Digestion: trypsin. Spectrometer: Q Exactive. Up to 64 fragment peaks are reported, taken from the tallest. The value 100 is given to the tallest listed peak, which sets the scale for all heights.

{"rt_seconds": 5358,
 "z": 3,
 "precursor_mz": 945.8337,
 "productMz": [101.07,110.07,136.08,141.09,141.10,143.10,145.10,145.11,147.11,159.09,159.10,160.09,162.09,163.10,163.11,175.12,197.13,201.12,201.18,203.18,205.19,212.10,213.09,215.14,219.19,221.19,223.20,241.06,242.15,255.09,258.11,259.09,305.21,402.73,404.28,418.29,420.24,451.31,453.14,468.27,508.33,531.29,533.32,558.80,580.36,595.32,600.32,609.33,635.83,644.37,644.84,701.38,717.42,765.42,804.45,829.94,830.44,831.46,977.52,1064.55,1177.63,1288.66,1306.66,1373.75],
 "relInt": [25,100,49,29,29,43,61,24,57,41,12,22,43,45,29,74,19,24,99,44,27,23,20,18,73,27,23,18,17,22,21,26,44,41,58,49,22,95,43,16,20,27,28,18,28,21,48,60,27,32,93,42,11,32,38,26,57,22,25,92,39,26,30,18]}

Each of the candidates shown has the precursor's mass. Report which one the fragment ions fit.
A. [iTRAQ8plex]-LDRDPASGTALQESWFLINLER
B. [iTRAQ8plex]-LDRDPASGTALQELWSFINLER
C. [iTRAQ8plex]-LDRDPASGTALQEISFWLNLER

Select C ([iTRAQ8plex]-LDRDPASGTALQEISFWLNLER). Match counts for b and y ions: 16 for A, 17 for B and 19 for C.

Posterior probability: 99%
Annotated peaks:
101.07  imm. Q
159.09  imm. W
175.12  y1
402.73  b4++
418.29  b1
531.29  y4
533.32  b2
558.80  b8++
600.32  b9-H2O++
609.33  b9++
635.83  b10-H2O++
644.37  y5
644.84  b10++
701.38  b11++
765.42  b12++
804.45  b4
829.94  b13++
830.44  y6
977.52  y7
1064.55  y8
1177.63  y9
1288.66  b10
1306.66  y10